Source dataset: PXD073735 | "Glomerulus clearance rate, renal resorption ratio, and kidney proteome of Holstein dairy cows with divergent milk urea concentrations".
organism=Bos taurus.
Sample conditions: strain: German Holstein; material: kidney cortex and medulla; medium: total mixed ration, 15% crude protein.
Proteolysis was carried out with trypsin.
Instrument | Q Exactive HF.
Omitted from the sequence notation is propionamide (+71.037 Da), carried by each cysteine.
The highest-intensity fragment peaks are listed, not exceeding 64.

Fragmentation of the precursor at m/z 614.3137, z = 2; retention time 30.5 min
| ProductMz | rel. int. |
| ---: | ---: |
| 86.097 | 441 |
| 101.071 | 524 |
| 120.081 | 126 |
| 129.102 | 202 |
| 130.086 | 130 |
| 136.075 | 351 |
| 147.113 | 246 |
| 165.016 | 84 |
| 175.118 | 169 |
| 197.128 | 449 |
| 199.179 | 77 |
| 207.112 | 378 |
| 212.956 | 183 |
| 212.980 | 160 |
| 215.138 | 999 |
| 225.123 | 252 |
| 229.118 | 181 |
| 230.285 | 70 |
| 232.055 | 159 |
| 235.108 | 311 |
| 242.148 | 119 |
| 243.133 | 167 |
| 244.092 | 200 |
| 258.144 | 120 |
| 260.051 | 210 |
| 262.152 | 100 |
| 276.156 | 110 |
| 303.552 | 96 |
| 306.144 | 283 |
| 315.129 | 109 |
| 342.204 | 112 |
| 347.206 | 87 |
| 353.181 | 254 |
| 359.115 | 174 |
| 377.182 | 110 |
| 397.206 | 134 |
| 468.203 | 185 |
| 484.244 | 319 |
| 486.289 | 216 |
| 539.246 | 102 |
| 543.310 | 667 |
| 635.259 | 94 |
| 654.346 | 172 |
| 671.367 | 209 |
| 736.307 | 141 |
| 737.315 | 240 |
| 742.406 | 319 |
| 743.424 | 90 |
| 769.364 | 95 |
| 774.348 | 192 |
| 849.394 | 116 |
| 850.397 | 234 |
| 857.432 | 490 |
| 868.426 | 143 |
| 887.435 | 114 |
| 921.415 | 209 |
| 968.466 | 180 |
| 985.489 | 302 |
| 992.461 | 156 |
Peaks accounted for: 147.113 = y1 +K | 276.156 = y2 +E | 486.289 = y4 +PL | 543.310 = y5 +G | 671.367 = y6 +Q | 742.406 = y7 +A | 857.432 = y8 +D | 985.489 = y9 +Q | 243.133 = b2 +EI | 129.102 = y1-H2O | 130.086 = y1-NH3 | 258.144 = y2-H2O | 654.346 = y6-NH3 | 968.466 = y9-NH3 | 484.244 = y9-H2O^2 | 225.123 = b2-H2O | 353.181 = b3-H2O | 468.203 = b4-H2O | 539.246 = b5-H2O | 215.138 = a2 | 242.148 = int(IQ) | 244.092 = int(QD) | 315.129 = int(QDA) | 397.206 = int(GPLE) | 86.097 = L/I immonium | 101.071 = Q immonium
Match: EIQDAQGPLEK
Estimated probability: 99%
Next best: none in contention
Mods: none
Chemical formula: C52H86N14O20
Calculated mass: 1226.6143 Da
Bond coverage: 8 of 10
From protein: Nestin (NES, A0AAA9SDR8)
Neutral mass: 1226.613 Da
Likely interfering peptide: AYAALTDEESR, 2+, precursor 613.29. Ions: 175.118 = y1 | 235.108 = b2 | 262.152 = y2 | 306.144 = b3 | 377.182 = b4 | 635.259 = y5 | 736.307 = y6 | 849.394 = y7